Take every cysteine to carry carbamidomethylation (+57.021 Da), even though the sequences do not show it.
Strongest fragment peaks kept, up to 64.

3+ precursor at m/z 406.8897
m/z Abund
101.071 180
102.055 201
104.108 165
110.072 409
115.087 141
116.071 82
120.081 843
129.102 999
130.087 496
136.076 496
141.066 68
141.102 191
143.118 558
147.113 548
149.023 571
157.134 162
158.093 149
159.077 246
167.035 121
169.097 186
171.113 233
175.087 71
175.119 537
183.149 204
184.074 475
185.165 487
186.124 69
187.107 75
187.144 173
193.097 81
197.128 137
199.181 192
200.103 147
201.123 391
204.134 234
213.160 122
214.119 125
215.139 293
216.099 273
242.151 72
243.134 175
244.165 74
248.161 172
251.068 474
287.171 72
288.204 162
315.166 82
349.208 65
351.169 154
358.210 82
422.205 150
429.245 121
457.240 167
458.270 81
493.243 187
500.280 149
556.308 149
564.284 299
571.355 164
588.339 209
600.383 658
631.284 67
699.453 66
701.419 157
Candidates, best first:
- SQVAAVVAAAM[Oxidation]GK, 99%
Mods: oxidation on M11 | Elemental formula: C51H91N15O17S | Monoisotopic mass: 1217.6438 Da | Explained intensity: 29% | Protein: NAD(P)-binding domain-containing protein (D9Q98_000565, A0A9D4TYC5) | Species: Chlorella vulgaris | Measured neutral mass: 1217.647 Da | Residues whose order the peaks leave open: S1-Q2
Peak annotations: immonium Q 101.071; y(1)-H2O 129.102; y(1)-NH3 130.087; y(1) 147.113; y(2)-H2O 186.124; y(2)-NH3 187.107; y(2) 204.134; b(2) 216.099; a(3) 287.171; b(3) 315.166; y(3) 351.169; y(4)-CH4SO 358.210; y(4) 422.205; a(5) 429.245; b(5) 457.240; y(5) 493.243; y(6)-CH4SO 500.280; b(6) 556.308; y(6) 564.284

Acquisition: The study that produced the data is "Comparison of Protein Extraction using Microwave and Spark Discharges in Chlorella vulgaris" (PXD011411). Origin (species): Chlorella vulgaris. Recorded for this sample: material: whole cells; treatment: spark discharge; extract: pellet; time: directly processed. The proteins were cleaved with trypsin. Precursors were fragmented using HCD; instrument: Q Exactive.